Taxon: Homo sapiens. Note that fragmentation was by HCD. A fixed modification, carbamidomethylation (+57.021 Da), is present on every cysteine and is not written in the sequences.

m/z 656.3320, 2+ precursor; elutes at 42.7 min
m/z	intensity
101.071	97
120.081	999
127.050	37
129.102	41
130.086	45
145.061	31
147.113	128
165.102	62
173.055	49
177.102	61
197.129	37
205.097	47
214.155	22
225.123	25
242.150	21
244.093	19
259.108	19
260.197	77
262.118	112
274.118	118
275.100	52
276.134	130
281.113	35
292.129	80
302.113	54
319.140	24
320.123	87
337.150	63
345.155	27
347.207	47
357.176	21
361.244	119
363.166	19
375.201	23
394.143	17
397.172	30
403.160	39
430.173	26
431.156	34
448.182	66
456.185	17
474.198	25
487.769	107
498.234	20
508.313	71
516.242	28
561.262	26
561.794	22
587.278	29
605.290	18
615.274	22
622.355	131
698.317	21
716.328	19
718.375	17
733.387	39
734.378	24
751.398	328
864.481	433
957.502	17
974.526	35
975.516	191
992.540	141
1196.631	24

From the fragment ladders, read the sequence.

A precursor at m/z 656.3320 with charge 2+ means a neutral mass of 1310.649 Da.

y series (read from the C-terminus; start 19.018, water plus a proton):
y1 147.113: +128.095 = K
y2 260.197: +113.084 = L/I
y3 361.244: +101.047 = T
y4 508.313: +147.069 = F
y5 622.355: +114.042 = N
y6 751.398: +129.043 = E
y7 864.481: +113.083 = L/I
y8 992.540: +128.059 = Q
y10 1196.631: +204.091 = a gap that fits F + G (order open)
Remainder from the last y ion to MH+: 115.03 = possibly D

The b series is read from the N-terminus and starts from a proton (1.007):
b2 173.055: +172.048 = a gap that fits D + G (order open)
b3 320.123: +147.068 = F
b4 448.182: +128.059 = Q
b5 561.262: +113.080 = L/I

Between the cleavages of b 173.055 and y 1196.631, by the precursor mass: 57.02 = G

These singly charged ions give only part of the sequence: (115.03 Da)GFQLENFTLK. L = Leu or Ile.

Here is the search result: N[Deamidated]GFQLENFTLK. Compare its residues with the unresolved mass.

Gap 115.03 -> N[Deamidated] (115.027)
Calculated mass 1310.651 Da; observed 1310.649 Da.

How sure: 0.99
Ion assignments:
* 101.071 = Q immonium
* 120.081 = F immonium
* 129.102 = y1-18
* 130.086 = y1-17
* 145.061 = a2
* 147.113 = y1
* 173.055 = b2
* 177.102 = internal GF-28
* 205.097 = internal GF
* 214.155 = internal QL-28
* 242.150 = internal QL
* 244.093 = internal EN
* 260.197 = y2
* 262.118 = internal NF
* 276.134 = internal FQ
* 292.129 = a3
* 302.113 = b3-18
* 320.123 = b3
* 345.155 = internal NFT-18
* 357.176 = internal LEN
* 361.244 = y3
* 363.166 = internal NFT
* 430.173 = b4-18
* 431.156 = b4-17
* 448.182 = b4
* 487.769 = y8-18(2+)
* 508.313 = y4
* 561.262 = b5
* 561.794 = y9-17(2+)
* 622.355 = y5
* 733.387 = y6-18
* 734.378 = y6-17
* 751.398 = y6
* 864.481 = y7
* 974.526 = y8-18
* 975.516 = y8-17
* 992.540 = y8
* 1196.631 = y10